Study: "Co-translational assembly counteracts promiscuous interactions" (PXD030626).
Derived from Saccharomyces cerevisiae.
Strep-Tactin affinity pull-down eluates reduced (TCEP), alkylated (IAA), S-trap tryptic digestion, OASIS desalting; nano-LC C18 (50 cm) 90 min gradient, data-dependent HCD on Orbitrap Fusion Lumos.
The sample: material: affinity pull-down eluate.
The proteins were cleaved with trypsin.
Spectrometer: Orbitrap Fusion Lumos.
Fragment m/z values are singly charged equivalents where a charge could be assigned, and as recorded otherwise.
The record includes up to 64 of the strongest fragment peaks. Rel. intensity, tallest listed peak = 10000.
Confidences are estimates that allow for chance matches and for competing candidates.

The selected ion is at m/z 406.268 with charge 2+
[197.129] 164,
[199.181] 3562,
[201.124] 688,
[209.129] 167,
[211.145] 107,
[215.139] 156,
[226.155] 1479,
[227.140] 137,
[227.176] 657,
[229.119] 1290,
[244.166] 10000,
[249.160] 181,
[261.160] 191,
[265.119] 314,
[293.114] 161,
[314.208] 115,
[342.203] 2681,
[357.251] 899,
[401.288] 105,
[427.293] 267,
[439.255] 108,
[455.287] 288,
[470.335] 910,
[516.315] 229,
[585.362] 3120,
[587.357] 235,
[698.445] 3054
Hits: {"ILDLLPK": "confident, 99%"}
Chemical formula: C39H70N8O10
Calculated monoisotopic mass: 810.5215 Da
Cleavages seen: 5 of 6
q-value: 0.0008
Species: Saccharomyces cerevisiae
Observed mass: 810.521 Da
Order taken from the database: P6-K7
Fragment assignments: a2 199.181, int(LD-CO) 201.124, int(LP) 211.145, y2-H2O 226.155, y2-NH3 227.140, b2 227.176, int(LD) 229.119, y2 244.166, a3 314.208, b3 342.203, y3 357.251, a4 427.293, int(DLLP) 439.255, b4 455.287, y4 470.335, y5 585.362, y6 698.445